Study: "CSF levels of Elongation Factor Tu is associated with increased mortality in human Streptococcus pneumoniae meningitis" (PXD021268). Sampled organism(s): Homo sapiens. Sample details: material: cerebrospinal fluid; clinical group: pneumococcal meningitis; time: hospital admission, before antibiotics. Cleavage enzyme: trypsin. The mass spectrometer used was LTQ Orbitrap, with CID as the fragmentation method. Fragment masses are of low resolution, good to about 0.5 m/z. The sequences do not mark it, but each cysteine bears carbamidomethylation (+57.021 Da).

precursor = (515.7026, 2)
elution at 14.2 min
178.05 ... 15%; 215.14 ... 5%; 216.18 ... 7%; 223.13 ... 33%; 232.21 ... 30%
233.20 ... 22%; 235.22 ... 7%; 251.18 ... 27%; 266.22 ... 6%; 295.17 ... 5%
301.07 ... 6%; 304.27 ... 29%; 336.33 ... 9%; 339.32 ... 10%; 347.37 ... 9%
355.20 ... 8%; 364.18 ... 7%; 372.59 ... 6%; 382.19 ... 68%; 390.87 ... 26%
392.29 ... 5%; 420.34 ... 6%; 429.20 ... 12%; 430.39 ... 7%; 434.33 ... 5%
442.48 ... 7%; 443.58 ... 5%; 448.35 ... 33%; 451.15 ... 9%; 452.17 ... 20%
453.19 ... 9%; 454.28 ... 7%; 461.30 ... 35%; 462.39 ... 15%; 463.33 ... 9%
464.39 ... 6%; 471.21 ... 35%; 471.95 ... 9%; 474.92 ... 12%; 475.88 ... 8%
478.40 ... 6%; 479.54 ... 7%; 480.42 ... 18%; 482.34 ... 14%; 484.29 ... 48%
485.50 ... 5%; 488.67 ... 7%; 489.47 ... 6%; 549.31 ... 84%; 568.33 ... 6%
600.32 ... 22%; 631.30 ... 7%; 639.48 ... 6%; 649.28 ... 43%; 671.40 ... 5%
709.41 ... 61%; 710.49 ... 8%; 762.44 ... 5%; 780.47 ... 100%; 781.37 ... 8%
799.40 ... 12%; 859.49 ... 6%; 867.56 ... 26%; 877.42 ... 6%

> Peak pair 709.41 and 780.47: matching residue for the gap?
Gap of 71.06 observed, consistent with residue mass 71.04 for alanine (A).

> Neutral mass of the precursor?
Subtract 1.00728 from the m/z and multiply the result by 2: 1029.391 Da.

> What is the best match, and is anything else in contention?
1. YSACTTDGR: 99%

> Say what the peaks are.
y2-17 (215.14), a2 (223.13), y2 (232.21), b2 (251.18), b3-18 (304.27), y3 (347.37), y6^2 (355.20), y7^2 (390.87), y8^2 (434.33), y4 (448.35), b4 (482.34), y5 (549.31), y6 (709.41), y6 M+1 (710.49), y7-18 (762.44), y7 (780.47), b7 (799.40), y8 (867.56)

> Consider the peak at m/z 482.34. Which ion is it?
The peak at m/z 482.34 is assigned to b4, which represents the first 4 residues (YSAC), charge 1+.

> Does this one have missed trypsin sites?
Zero.

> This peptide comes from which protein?
Matrix metalloproteinase-9 (MMP9, P14780), residues 241 to 249.